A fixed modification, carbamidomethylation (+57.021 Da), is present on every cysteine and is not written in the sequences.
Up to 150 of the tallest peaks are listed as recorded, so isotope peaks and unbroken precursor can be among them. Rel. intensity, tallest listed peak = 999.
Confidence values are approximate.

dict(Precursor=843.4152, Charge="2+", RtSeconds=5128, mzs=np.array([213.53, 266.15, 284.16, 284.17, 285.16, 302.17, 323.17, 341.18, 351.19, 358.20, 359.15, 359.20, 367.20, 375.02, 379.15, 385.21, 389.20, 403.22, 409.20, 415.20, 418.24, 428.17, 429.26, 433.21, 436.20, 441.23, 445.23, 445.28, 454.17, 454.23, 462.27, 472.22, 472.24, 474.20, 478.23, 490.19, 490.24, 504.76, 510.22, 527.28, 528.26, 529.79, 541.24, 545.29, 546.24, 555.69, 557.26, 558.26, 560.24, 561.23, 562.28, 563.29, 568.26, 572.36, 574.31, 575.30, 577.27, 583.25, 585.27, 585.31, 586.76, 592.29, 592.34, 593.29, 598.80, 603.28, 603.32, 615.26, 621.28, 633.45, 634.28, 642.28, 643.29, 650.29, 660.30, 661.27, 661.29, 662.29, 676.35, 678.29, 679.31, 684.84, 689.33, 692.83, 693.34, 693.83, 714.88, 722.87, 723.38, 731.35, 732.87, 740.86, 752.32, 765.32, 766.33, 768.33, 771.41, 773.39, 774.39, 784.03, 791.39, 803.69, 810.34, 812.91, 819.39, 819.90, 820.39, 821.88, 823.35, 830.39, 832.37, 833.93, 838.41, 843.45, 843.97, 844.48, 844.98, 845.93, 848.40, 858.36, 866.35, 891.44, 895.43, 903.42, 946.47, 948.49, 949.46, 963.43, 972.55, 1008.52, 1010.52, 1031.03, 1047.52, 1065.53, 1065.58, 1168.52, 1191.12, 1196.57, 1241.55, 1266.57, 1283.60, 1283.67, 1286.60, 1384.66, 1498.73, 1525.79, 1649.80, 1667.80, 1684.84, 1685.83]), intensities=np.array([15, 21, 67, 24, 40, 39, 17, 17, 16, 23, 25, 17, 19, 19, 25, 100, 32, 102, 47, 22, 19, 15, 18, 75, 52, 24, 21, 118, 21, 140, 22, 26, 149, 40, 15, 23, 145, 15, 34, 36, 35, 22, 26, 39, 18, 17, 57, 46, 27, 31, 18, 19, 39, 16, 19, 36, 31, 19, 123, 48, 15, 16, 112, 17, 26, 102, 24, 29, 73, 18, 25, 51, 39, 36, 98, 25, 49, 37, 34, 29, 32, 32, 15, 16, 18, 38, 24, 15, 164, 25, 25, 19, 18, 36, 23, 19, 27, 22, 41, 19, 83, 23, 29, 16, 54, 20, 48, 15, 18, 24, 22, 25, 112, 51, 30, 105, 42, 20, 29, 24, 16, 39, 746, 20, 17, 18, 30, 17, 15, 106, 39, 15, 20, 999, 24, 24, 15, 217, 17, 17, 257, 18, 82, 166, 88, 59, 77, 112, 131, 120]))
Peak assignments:
- 284.16: b3-18
- 302.17: b3
- 385.21: b4-18
- 403.22: b4
- 433.21: internal LTSM
- 445.28: y4
- 472.24: b5-18
- 490.24: b5
- 504.76: y9^2+
- 592.34: y5
- 598.80: y11^2+
- 603.28: b6-18
- 621.28: b6
- 660.30: b7-18
- 692.83: y13^2+
- 693.34: y13^2+ M+1
- 723.38: y6
- 740.86: y14-17^2+
- 773.39: b8-18
- 791.39: b8
- 838.41: y7
- 848.40: b9
- 895.43: y8
- 963.43: b10
- 1008.52: y9
- 1047.52: y10-18
- 1065.53: y10
- 1196.57: y11
- 1241.55: b12
- 1266.57: y12-17
- 1283.60: y12
- 1384.66: y13
Matches:
1. STLTSMGLGDMFNLAK (confidence 99%)
Modifications: none; Mass error: -0.3 ppm; Matched intensity: 52%; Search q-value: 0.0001; Protein: Plasminogen activator inhibitor 1 (serpine1, A0A8K9VG84); Location: 297-312

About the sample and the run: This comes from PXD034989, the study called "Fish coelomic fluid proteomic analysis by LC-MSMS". Digest: trypsin. The measurements were made on timsTOF Pro.